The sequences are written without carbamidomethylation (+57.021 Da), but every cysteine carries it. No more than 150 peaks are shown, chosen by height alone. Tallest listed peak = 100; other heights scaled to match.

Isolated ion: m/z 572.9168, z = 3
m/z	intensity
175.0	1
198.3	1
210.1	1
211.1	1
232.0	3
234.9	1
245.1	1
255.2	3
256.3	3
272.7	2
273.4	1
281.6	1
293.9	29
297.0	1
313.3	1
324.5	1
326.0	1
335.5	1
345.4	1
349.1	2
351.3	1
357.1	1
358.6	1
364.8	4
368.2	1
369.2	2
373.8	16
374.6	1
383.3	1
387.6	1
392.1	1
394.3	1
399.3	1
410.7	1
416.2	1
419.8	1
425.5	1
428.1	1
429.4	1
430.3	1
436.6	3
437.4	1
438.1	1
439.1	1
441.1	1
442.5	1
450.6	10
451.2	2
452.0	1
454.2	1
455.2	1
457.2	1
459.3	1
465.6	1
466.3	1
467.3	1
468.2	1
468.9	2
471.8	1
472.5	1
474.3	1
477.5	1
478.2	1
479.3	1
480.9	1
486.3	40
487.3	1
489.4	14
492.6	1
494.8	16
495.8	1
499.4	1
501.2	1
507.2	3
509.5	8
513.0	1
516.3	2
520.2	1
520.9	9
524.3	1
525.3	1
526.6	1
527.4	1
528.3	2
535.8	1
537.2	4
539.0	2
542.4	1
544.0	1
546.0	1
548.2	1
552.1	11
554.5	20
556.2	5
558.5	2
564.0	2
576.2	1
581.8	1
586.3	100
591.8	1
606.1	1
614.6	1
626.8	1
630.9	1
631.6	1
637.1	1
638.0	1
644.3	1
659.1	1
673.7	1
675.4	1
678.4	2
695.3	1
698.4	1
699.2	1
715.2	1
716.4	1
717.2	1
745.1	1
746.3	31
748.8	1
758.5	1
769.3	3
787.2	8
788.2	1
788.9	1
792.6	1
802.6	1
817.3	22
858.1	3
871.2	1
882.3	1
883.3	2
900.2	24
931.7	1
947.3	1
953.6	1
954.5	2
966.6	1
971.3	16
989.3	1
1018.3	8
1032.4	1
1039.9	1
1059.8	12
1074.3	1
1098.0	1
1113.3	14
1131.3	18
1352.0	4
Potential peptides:
1. GGGGGGNVCAIACPPGCR 99%
PTMs: only the fixed ones
Chemical formula: C66H109N25O23S3
Calculated mass: 1715.7290 Da
Explained intensity: 62%
Measured neutral mass: 1715.729 Da
Labelled peaks: 293.9 y5²⁺, 373.8 y6²⁺, 450.6 b11²⁺, 486.3 b12²⁺, 489.4 y4, 528.3 a8, 556.2 b8, 586.3 y5, 746.3 y6, 769.3 b10-H2O, 787.2 b10, 788.2 b10 13C, 817.3 y7, 883.3 b11-NH3, 900.2 b11, 971.3 b12, 1113.3 b13-H2O, 1131.3 b13

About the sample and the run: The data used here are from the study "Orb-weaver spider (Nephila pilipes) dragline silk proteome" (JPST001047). Biological source: Nephila pilipes. The sample: material: dragline silk. Protein digestion was performed with trypsin. The peptides were measured on LTQ Orbitrap. Fragment m/z values are accurate only to about 0.5.